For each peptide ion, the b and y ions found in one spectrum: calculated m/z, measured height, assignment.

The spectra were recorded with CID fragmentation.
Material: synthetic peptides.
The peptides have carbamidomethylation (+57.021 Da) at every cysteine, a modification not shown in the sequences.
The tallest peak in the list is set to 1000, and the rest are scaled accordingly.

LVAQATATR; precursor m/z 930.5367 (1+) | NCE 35
(276.1666 275) (y2+);(284.1969 650) (b3+);(347.2037 675) (y3+);(412.2554 700) (b4+);(448.2514 1000) (y4+);
(483.2926 925) (b5+);(519.2885 975) (y5+);(584.3402 625) (b6+);(647.3471 775) (y6+);(655.3774 950) (b7+);
(718.3842 850) (y7+);(756.4250 525) (b8+);(817.4526 450) (y8+)

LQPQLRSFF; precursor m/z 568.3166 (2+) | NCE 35
(242.1499 310) (b2+);(447.7452 750) (y7++);(485.7771 180) (b8++);(511.7745 10) (y8++);(556.2878 20) (y4+);
(669.3719 20) (y5+);(736.4464 20) (b6+);(823.4785 10) (b7+);(894.4832 1000) (y7+);(970.5469 10) (b8+)

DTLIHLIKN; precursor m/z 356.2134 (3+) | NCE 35
(133.0608 20) (y1+);(217.0819 210) (b2+);(244.1656 30) (y4++);(261.1557 10) (y2+);(312.6950 260) (y5++);
(330.1660 80) (b3+);(347.2001 20) (b6++);(369.2371 630) (y6++);(374.2398 20) (y3+);(425.7791 1000) (y7++);
(467.7896 30) (b8++);(476.3029 50) (y8++);(487.3239 40) (y4+);(624.3828 10) (y5+)

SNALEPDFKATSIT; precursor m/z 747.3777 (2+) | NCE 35
(273.1194 70) (b3+);(384.2185 40) (y7++);(386.2034 70) (b4+);(515.2460 360) (b5+);(587.7906 20) (b11++);
(611.3217 10) (y11++);(620.3614 50) (y6+);(631.3066 70) (b12++);(646.8403 30) (y12++);(687.8486 480) (b13++);
(767.4298 40) (y7+);(874.3941 30) (b8+);(979.5095 1000) (y9+);(1002.4891 20) (b9+);(1073.5262 30) (b10+);
(1108.5521 180) (y10+);(1174.5739 80) (b11+);(1221.6361 50) (y11+);(1261.6060 70) (b12+)

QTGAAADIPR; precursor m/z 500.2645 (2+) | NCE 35
(175.1190 70) (y1+);(230.1135 100) (b2+);(272.1717 1000) (y2+);(287.1350 10) (b3+);(321.6821 20) (y6++);
(357.2007 20) (y7++);(358.1721 70) (b4+);(385.2558 910) (y3+);(429.2092 70) (b5+);(436.2352 20) (y9++);
(571.3198 940) (y5+);(615.2733 100) (b7+);(642.3569 660) (y6+);(713.3940 40) (y7+);(728.3574 70) (b8+);
(770.4155 360) (y8+);(871.4632 30) (y9+)

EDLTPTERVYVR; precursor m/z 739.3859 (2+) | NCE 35
(437.2507 10) (y3+);(510.2853 60) (y8++);(536.3191 20) (y4+);(560.8091 20) (y9++);(617.3511 1000) (y10++);
(674.8646 150) (y11++);(692.4202 40) (y5+);(1019.5632 20) (y8+);(1204.5845 10) (b10+);(1303.6528 70) (b11+)

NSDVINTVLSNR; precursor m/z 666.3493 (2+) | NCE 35
(202.0822 97) (b2+);(289.1619 118) (y2+);(317.1092 280) (b3+);(376.1939 796) (y3+);(416.1776 538) (b4+);
(458.7642 11) (y8++);(489.2780 903) (y4+);(508.2984 11) (y9++);(529.2617 430) (b5+);(565.8118 54) (y10++);
(588.3464 290) (y5+);(609.3279 183) (y11++);(643.3046 194) (b6+);(689.3940 312) (y6+);(744.3522 108) (b7+);
(803.4370 989) (y7+);(843.4207 312) (b8+);(916.5211 1000) (y8+);(956.5048 495) (b9+);(1015.5895 215) (y9+);
(1043.5367 118) (b10+);(1130.6165 237) (y10+);(1157.5797 43) (b11+)

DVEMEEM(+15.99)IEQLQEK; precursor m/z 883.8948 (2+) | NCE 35
(276.1554 129) (y2+);(344.1452 100) (b3+);(404.2140 486) (y3+);(444.2453 29) (y7++);(475.1857 114) (b4+);
(517.2980 614) (y4+);(582.2843 14) (y9++);(604.2283 129) (b5+);(645.3566 771) (y5+);(646.8055 129) (y10++);
(712.3258 314) (y11++);(733.2709 157) (b6+);(774.3992 957) (y6+);(776.8471 286) (y12++);(826.3813 29) (y13++);
(887.4833 14) (y7+);(993.3904 1000) (b8+);(1034.5187 229) (y8+);(1122.4330 529) (b9+);(1163.5613 329) (y9+);
(1250.4916 443) (b10+);(1292.6039 171) (y10+);(1363.5756 743) (b11+);(1423.6443 143) (y11+);(1491.6342 200) (b12+);
(1552.6869 14) (y12+);(1620.6768 129) (b13+)

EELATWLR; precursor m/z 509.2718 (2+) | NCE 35
(175.1190 120) (y1+);(259.0925 48) (b2+);(288.2030 337) (y2+);(372.1765 48) (b3+);(380.2292 108) (y6++);
(443.2137 48) (b4+);(474.2823 735) (y3+);(544.2613 12) (b5+);(575.3300 1000) (y4+);(646.3671 277) (y5+);
(759.4512 157) (y6+);(843.4247 24) (b7+)